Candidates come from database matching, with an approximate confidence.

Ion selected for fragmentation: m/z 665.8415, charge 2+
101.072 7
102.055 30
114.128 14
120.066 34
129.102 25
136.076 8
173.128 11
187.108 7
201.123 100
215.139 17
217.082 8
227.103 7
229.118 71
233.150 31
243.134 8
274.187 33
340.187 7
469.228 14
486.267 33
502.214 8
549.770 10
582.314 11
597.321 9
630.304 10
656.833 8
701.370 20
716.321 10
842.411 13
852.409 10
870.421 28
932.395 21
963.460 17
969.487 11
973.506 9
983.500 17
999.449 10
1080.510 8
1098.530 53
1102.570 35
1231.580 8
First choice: VEGDTKPELELT (confidence 0.99)
Elemental formula: C57H95N13O23
Monoisotopic mass: 1329.6664 Da
Error: +1.6 ppm
Cleavages seen: 6 of 11
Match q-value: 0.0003
Measured neutral mass: 1329.668 Da
Cleavage: one end was not made by the enzyme
Fragment annotation:
m/z 102.06: y1-H2O
m/z 120.07: y1
m/z 201.12: a2
m/z 215.14: y2-H2O
m/z 217.08: internal DT
m/z 227.10: internal PE
m/z 229.12: b2
m/z 233.15: y2
m/z 243.13: internal EL
m/z 340.19: internal PEL
m/z 469.23: internal PELE
m/z 502.21: b5
m/z 549.77: b10^2+
m/z 582.31: internal PELEL
m/z 630.30: b6
m/z 656.83: prec-H2O^2+
m/z 701.37: y6
m/z 969.49: b9
m/z 1080.51: b10-H2O
m/z 1098.53: b10
m/z 1102.57: y10

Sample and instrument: Proteolytic enzyme: trypsin. Analysis was carried out on Q Exactive.